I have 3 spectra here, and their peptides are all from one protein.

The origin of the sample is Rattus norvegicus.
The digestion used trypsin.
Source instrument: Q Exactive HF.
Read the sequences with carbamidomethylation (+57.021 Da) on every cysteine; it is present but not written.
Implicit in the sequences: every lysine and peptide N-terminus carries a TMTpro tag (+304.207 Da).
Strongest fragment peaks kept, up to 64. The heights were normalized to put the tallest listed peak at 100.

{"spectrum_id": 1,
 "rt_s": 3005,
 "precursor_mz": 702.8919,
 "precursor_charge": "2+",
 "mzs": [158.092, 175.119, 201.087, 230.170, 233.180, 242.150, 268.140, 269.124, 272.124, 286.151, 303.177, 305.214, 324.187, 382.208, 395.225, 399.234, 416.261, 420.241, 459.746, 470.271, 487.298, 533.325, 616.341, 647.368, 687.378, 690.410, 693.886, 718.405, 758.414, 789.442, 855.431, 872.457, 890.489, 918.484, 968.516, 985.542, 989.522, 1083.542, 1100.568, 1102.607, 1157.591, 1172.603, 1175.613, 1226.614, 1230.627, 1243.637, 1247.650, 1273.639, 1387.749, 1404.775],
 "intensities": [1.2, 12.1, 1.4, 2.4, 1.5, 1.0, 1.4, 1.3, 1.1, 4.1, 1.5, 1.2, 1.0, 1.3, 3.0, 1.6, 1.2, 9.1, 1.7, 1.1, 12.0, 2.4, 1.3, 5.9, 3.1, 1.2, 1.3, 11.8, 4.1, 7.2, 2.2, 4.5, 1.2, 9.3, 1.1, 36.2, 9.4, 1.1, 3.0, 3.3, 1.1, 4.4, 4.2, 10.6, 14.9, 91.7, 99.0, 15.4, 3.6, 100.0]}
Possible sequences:
  DLNAAEALQR (prob. 0.99)
Peak labels: 158.092 y1-17, 175.119 y1, 272.124 int(AAE), 286.151 y2-17, 303.177 y2, 305.214 cleaved tag, 399.234 y3-17, 416.261 y3, 420.241 b1, 470.271 y4-17, 487.298 y4, 533.325 b2, 616.341 y5, 647.368 b3, 687.378 y6, 690.410 a4, 693.886 prec-18^2+, 718.405 b4, 758.414 y7, 789.442 b5, 855.431 y8-17, 872.457 y8, 890.489 a6, 918.484 b6, 968.516 y9-17, 985.542 y9, 989.522 b7, 1102.607 b8, 1404.775 prec

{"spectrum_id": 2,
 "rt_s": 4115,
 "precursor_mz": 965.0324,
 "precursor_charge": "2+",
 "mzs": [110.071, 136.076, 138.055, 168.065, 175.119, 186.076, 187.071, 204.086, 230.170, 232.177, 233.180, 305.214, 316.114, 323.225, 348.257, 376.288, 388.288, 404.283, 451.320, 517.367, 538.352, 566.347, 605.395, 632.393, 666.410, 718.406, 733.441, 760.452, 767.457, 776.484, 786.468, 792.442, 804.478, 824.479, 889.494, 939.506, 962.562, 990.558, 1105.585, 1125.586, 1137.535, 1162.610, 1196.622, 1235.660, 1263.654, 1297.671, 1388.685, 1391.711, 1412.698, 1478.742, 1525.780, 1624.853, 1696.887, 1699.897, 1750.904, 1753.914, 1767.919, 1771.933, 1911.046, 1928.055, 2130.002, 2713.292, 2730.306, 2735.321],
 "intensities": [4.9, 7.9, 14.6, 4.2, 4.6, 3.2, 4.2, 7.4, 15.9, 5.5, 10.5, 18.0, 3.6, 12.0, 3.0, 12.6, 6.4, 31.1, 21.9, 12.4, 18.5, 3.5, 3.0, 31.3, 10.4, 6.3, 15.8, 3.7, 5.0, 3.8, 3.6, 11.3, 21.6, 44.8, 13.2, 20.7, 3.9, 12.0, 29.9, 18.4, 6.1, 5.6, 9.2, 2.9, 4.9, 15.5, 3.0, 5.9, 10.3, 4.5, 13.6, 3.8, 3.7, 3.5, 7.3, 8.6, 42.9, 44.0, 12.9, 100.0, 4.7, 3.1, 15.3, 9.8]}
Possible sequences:
  VLDTAWDGTQSK (prob. 0.99)
Peak labels: 305.214 cleaved tag, 376.288 a1, 404.283 b1, 451.320 y1, 517.367 b2, 538.352 y2, 632.393 b3, 666.410 y3, 733.441 b4, 767.457 y4, 776.484 a5, 786.468 b5-18, 804.478 b5, 824.479 y5, 939.506 y6, 962.562 a6, 990.558 b6, 1105.585 b7, 1125.586 y7, 1162.610 b8, 1196.622 y8, 1235.660 a9, 1263.654 b9, 1297.671 y9, 1391.711 b10, 1412.698 y10, 1478.742 b11, 1525.780 y11

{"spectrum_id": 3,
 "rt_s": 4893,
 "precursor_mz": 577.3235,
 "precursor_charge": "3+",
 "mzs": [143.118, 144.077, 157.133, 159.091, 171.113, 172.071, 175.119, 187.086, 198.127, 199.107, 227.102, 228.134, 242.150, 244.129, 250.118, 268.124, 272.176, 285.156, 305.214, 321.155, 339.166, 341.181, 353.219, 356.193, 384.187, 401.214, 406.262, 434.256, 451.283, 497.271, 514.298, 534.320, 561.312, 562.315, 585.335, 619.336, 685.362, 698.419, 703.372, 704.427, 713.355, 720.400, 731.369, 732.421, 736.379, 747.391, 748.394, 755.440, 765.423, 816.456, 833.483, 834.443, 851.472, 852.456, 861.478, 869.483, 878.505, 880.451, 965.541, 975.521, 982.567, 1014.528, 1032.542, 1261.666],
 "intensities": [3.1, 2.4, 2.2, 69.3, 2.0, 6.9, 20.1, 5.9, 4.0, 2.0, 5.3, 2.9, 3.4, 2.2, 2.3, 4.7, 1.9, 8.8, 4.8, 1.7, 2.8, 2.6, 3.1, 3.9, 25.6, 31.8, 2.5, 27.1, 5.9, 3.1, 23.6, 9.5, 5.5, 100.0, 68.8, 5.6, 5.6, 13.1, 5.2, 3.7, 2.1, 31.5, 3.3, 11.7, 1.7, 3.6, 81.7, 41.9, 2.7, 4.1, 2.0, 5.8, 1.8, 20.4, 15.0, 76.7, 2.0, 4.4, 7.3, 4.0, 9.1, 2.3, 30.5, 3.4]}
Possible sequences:
  EQWLNGLALPER (prob. 0.99)
Peak labels: 143.118 int(GL-28), 144.077 int(NG-28), 159.091 imm(W), 171.113 int(GL), 172.071 int(NG), 175.119 y1, 199.107 int(PE-28), 227.102 int(PE), 228.134 int(LN), 242.150 int(GLA), 285.156 int(LNG), 305.214 cleaved tag, 356.193 int(NGLA), 384.187 y3-17, 401.214 y3, 406.262 a1, 434.256 b1, 497.271 y4-17, 514.298 y4, 534.320 a2, 562.315 b2, 585.335 y5, 698.419 y6, 720.400 a3, 731.369 b3-17, 748.394 b3, 755.440 y7, 833.483 a4, 851.472 y8-18, 852.456 y8-17, 861.478 b4, 869.483 y8, 965.541 y9-17, 975.521 b5, 982.567 y9, 1014.528 b6-18, 1032.542 b6

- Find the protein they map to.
  Spectrin beta chain, non-erythrocytic 2 (Sptbn2, Q9QWN8).